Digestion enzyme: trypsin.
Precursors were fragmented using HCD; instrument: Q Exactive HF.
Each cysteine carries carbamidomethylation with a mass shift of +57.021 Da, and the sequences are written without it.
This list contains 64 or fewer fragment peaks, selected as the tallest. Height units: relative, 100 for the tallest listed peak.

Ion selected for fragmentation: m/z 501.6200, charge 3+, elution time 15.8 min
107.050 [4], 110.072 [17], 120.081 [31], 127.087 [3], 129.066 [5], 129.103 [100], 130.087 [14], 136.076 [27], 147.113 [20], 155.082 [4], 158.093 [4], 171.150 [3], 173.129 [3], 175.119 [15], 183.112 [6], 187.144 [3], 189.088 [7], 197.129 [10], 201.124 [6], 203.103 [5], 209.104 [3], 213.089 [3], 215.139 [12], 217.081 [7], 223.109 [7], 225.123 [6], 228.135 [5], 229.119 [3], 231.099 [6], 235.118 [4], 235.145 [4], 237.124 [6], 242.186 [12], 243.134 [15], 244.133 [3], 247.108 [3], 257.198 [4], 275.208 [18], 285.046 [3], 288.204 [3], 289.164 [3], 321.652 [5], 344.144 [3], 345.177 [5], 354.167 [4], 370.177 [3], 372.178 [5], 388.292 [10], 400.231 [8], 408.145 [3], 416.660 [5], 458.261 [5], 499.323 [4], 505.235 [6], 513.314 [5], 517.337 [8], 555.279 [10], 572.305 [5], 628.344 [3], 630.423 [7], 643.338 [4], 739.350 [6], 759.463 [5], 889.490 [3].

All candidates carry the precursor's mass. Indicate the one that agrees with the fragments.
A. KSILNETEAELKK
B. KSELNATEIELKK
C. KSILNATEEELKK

It's B: KSELNATEIELKK. b and y ions matched: 4 for A, 10 for B and 4 for C.

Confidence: confident, 99%
Explained peaks:
129.10 y1-H2O
130.09 y1-NH3
147.11 y1
257.20 y2-H2O
275.21 y2
345.18 b3
354.17 internal EIE-H2O
372.18 internal EIE
388.29 y3
458.26 b4
499.32 y4-H2O
517.34 y4
555.28 b5-NH3
572.31 b5
630.42 y5
643.34 b6
759.46 y6